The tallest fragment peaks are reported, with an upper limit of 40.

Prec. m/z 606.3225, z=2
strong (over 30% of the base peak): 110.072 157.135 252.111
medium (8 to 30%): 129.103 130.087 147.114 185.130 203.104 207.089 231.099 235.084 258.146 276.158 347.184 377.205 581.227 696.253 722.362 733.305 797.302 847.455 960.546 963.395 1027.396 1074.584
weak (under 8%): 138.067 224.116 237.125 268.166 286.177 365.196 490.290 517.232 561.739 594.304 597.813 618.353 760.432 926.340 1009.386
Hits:
* HNLSAAQLTEK - firm, 99%
Molecular formula: C51H86N16O18
Share of listed intensity explained: 62%
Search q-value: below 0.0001
Taxon: Bacillus subtilis
Neutral mass: 1210.630 Da
Marked peaks: 147.11: y1 | 276.16: y2 | 377.21: y3 | 490.29: y4 | 618.35: y5 | 760.43: y7 | 847.46: y8 | 960.55: y9 | 1074.58: y10 | 252.11: b2 | 365.20: b3 | 594.30: b6 | 722.36: b7 | 129.10: y1-18 | 130.09: y1-17 | 258.15: y2-18 | 235.08: b2-17 | 347.18: b3-18 | 224.12: a2 | 597.81: p-17^2+ | 203.10: internal-TE-28 | 231.10: internal-TE | 110.07: immonium H

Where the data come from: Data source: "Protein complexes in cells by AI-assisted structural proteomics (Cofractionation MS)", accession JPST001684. Sampled organism(s): Bacillus subtilis subsp. subtilis str. 168. B. subtilis 168 cells crosslinked in cell with DSSO or untreated, lysed, native size-exclusion co-fractionation, trypsin digestion, C18 cleanup; label-free LC-MS/MS on Q Exactive HF with Ultimate 3000, 90 min gradient; MaxQuant peak lists. Conditions of this sample: strain: 168. The proteins had been digested by trypsin.